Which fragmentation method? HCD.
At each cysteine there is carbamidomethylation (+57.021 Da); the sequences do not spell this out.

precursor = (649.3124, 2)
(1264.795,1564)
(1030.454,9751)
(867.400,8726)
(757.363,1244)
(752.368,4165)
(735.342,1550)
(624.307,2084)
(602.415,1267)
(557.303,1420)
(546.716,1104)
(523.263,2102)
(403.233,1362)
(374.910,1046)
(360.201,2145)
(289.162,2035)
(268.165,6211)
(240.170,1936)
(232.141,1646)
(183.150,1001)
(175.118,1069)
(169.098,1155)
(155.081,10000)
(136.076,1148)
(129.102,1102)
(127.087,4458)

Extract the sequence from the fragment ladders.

Since the precursor at m/z 649.3124 has charge 2+, its neutral mass is 1296.610 Da.

Starting from water plus a proton (19.018), the y series reads from the C-terminus:
y1 175.118: +156.100 = R
y2 232.141: +57.023 = G
y3 289.162: +57.021 = G
y4 360.201: +71.039 = A
y5 523.263: +163.062 = Y
y6 624.307: +101.044 = T
y7 752.368: +128.061 = Q
y8 867.400: +115.032 = D
y9 1030.454: +163.054 = Y
From the last y ion to the intact peptide (MH+): 267.16 = an unresolved gap

From a start of one proton (1.007), the b ions read from the N-terminal end:
b2 155.081: +154.074 = possibly G + P (order not shown)
b3 268.165: +113.084 = L/I

These singly charged ions give only part of the sequence: [gap 154.074]LYDQTYAGGR. Mass does not tell L from I, so L stands for either.

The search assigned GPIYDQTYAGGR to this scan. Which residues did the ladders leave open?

Gap 154.074 -> GP (154.074)
Whole peptide: calculated 1296.610 Da, measured 1296.610.

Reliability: firm
Peaks accounted for: 175.118 y1 +R, 232.141 y2 +G, 289.162 y3 +G, 360.201 y4 +A, 523.263 y5 +Y, 624.307 y6 +T, 752.368 y7 +Q, 867.400 y8 +D, 1030.454 y9 +Y, 155.081 b2 +GP, 268.165 b3 +I, 735.342 y7-17, 757.363 b7-18, 127.087 a2, 240.170 a3, 136.076 imm(Y)